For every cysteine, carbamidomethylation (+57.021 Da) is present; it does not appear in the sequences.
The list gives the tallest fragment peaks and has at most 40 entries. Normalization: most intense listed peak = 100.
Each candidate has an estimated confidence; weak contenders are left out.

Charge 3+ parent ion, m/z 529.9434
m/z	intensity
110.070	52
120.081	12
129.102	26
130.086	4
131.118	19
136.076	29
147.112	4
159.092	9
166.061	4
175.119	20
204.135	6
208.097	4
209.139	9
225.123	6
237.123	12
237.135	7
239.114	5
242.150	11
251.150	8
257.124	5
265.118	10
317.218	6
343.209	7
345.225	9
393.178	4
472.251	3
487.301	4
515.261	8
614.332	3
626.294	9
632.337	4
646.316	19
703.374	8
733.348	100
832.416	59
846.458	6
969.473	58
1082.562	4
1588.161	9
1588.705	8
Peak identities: y1 = 147.112 | y2 = 204.135 | y3 = 317.218 | y8 = 846.458 | y1-18 = 129.102 | y1-17 = 130.086
Peptide call: QDEAGIKEASLELGK, 0.90
Calculated mass: 1586.8152 Da
Matched intensity: 9%
Precursor neutral mass: 1586.808 Da
Order taken from the database: Q1-K7, E8-E12

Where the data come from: Species sampled: Schistosoma mansoni. Recorded for this sample: material: esophageal fragment; time: adult, 45 days after mouse infection. The proteins had been digested by trypsin.